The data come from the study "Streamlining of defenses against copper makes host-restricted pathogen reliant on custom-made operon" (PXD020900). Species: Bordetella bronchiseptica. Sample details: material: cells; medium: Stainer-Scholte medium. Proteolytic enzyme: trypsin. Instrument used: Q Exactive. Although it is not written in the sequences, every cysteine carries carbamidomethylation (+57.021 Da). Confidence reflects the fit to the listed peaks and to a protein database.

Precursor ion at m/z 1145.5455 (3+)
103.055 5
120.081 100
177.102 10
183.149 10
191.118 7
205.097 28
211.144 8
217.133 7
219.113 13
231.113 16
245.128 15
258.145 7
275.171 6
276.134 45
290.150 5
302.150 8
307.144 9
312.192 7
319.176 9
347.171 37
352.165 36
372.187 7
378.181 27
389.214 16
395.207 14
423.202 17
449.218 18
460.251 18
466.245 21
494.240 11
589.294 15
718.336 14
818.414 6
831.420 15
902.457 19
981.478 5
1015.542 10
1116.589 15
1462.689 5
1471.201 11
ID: FGFAAPLTGPQSHYGEDMQNGLTLALEEANQK (90%)
PTMs: none
Elemental formula: C151H228N40O50S
Calculated monoisotopic mass: 3433.6249 Da
Precursor error: -3.0 ppm
Intensity explained: 81%
Bonds covered: 13 of 31
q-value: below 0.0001
Organism: Bordetella bronchiseptica
Annotated peaks: imm F = 120.081 | a2 = 177.102 | internal PL-CO = 183.149 | internal FA-CO = 191.118 | b2 = 205.097 | internal PL = 211.144 | internal FA = 219.113 | y2-NH3 = 258.145 | y2 = 275.171 | internal GFA = 276.134 | internal FAA = 290.150 | internal PLT = 312.192 | internal GFAA = 347.171 | b3 = 352.165 | y3-NH3 = 372.187 | y3 = 389.214 | a4 = 395.207 | b4 = 423.202 | y4 = 460.251 | a5 = 466.245 | b5 = 494.240 | y5 = 589.294 | y6 = 718.336 | y7 = 831.420 | y8 = 902.457 | y9 = 1015.542 | y10 = 1116.589 | y27-NH3++ = 1462.689 | y27++ = 1471.201